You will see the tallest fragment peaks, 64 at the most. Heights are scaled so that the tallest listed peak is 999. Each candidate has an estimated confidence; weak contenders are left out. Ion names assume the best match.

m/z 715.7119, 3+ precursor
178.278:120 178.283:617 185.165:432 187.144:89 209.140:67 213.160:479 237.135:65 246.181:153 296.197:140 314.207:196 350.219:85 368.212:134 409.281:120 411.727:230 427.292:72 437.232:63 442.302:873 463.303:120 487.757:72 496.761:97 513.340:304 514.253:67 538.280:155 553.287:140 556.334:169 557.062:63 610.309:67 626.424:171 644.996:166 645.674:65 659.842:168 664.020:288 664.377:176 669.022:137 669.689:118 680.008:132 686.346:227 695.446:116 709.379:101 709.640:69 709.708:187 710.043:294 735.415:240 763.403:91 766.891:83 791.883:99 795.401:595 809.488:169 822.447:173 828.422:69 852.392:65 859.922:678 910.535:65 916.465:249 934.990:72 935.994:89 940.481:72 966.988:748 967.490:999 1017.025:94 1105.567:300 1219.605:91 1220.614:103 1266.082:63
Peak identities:
- 1105.567: y12
- 553.287: y12++
- 1219.605: y13
- 610.309: y13++
- 659.842: y14++
- 709.379: y15++
- 766.891: y16++
- 795.401: y17++
- 859.922: y18++
- 916.465: y19++
- 966.988: y20++
- 644.996: y20+++
- 213.160: b2
- 314.207: b3
- 427.292: b4
- 556.334: b5
- 763.403: y17-CH4SO++
- 934.990: y20-CH4SO++
- 296.197: b3-H2O
- 409.281: b4-H2O
- 185.165: a2
- 709.708: prec-H2O+++
- 710.043: prec-NH3+++
- 967.490: y20++ 13C
- 1220.614: y13 13C
Candidate sequences: {"IVTLEGDVVNPGGSM[+15.9949]TGGAVKK": "probable"}
PTMs: oxidation on M15 | Calculated mass: 2144.1147 Da | Mass error: -0.4 ppm | Protein match: Chromosome partition protein Smc (smc, P51834)

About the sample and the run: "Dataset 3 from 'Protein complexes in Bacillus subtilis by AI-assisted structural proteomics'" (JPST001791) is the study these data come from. Biological source: Bacillus subtilis subsp. subtilis str. 168. Sample details: strain: 168; material: cells, soluble proteome; treatment: in-cell crosslinking with DSSO; extract: crosslinked peptides enriched by cation exchange and size exclusion chromatography. The peptides result from digestion with trypsin. Mass spectrometer used: Orbitrap Fusion Lumos.